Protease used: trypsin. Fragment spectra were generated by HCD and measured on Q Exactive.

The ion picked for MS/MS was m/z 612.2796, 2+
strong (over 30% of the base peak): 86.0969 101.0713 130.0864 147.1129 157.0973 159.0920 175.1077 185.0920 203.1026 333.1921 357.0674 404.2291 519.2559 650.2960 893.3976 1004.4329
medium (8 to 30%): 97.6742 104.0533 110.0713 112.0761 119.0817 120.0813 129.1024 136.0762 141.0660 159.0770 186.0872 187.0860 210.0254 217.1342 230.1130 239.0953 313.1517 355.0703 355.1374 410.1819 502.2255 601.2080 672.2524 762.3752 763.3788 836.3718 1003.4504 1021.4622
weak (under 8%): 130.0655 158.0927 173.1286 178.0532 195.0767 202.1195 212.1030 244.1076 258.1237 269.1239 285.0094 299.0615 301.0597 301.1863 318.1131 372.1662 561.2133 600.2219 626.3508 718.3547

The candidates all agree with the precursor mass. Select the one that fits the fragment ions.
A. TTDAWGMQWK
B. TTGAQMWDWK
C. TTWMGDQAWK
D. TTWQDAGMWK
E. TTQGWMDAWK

E, TTQGWMDAWK. Matches (b and y ions) = 4 for A, 5 for B, 5 for C, 4 for D and 9 for E.

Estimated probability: 99%
Fragment matches:
- Imm-Q, 101.0713
- Imm-M, 104.0533
- y1-H2O, 129.1024
- y1-NH3, 130.0864
- y1, 147.1129
- int QG-CO, 158.0927
- Imm-W, 159.0920
- a2, 175.1077
- b2-H2O, 185.0920
- int QG, 186.0872
- int TQ-CO, 202.1195
- b2, 203.1026
- int TQ-H2O, 212.1030
- int TQ, 230.1130
- int GW, 244.1076
- int AW, 258.1237
- b3-H2O, 313.1517
- int MDA, 318.1131
- y2, 333.1921
- int QGW, 372.1662
- y3, 404.2291
- y6-NH3++, 410.1819
- y4-NH3, 502.2255
- y4, 519.2559
- y5, 650.2960
- y6, 836.3718
- y7, 893.3976
- y8-H2O, 1003.4504
- y8-NH3, 1004.4329
- y8, 1021.4622